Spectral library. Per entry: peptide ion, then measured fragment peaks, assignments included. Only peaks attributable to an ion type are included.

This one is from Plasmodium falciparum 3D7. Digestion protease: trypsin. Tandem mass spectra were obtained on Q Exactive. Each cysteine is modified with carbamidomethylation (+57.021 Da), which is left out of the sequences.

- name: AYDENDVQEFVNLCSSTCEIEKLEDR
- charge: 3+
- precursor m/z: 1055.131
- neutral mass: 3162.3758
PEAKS
120.079; 10 = F immonium
136.076; 63 = Y immonium
175.119; 22 = y1
207.113; 54 = a2
228.135; 9 = int(VQ)
235.108; 21 = b2
245.077; 24 = int(DE)
279.097; 16 = int(YD)
290.146; 15 = y2
350.136; 25 = b3
359.120; 11 = int(DEN)
419.189; 12 = y3
474.147; 22 = int(DEND)
532.272; 20 = y4
660.369; 17 = y5
691.224; 13 = b6-NH3
789.415; 10 = y6
813.861; 24 = y13^2+
927.423; 21 = y15^2+
976.956; 14 = y16^2+
977.465; 28 = y16^2+ isotope
1179.052; 42 = y19^2+
1286.080; 9 = y21^2+
1286.592; 23 = y21^2+ isotope
1343.119; 11 = y22^2+
1626.709; 17 = y13
1739.799; 24 = y14
2099.973; 100 = y17
2229.007; 100 = y18
2339.055; 62 = y19-H2O
Reliability: 99%

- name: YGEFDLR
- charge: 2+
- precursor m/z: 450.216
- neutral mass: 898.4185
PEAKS
120.080; 7 = F immonium
136.076; 96 = Y immonium
158.092; 4 = y1-NH3
175.119; 19 = y1
187.072; 3 = int(GE)
193.098; 10 = a2
221.093; 26 = b2
288.203; 100 = y2
350.133; 3 = b3
403.229; 6 = y3
550.299; 24 = y4
679.338; 22 = y5
736.362; 83 = y6
Reliability: 99%

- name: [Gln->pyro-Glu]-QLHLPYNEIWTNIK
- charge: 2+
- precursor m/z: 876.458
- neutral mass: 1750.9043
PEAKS
129.102; 5 = y1-H2O
130.086; 1 = y1-NH3
136.075; 1 = Y immonium
147.113; 2 = y1
159.091; 1 = W immonium
197.127; 2 = a2
215.141; 2 = int(EI-CO)
216.098; 2 = int(TN)
243.134; 1 = int(EI)
251.150; 3 = int(LH)
260.197; 1 = y2
334.187; 15 = a3
357.213; 2 = y3-NH3
362.182; 100 = b3
374.242; 1 = y3
447.271; 23 = a4
475.267; 25 = b4
504.207; 2 = int(PYNE)
617.291; 2 = int(PYNEI)
661.365; 5 = y5
1091.551; 3 = b9
Reliability: 99%

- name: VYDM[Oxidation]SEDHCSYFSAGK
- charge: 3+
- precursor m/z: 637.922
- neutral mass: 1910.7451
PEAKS
120.079; 8 = F immonium
129.102; 24 = y1-H2O
130.086; 7 = y1-NH3
136.076; 100 = Y immonium
147.113; 8 = y1
186.125; 3 = y2-H2O
187.108; 2 = y2-NH3
204.134; 27 = y2
235.144; 88 = a2
263.071; 8 = int(DM[Oxidation])
263.139; 9 = b2
275.171; 7 = y3
362.203; 19 = y4
509.274; 13 = y5
735.801; 10 = y13-CH4SO^2+
767.801; 8 = y13^2+
1387.562; 38 = y12
1649.624; 57 = y14
1812.685; 45 = y15
Reliability: 99%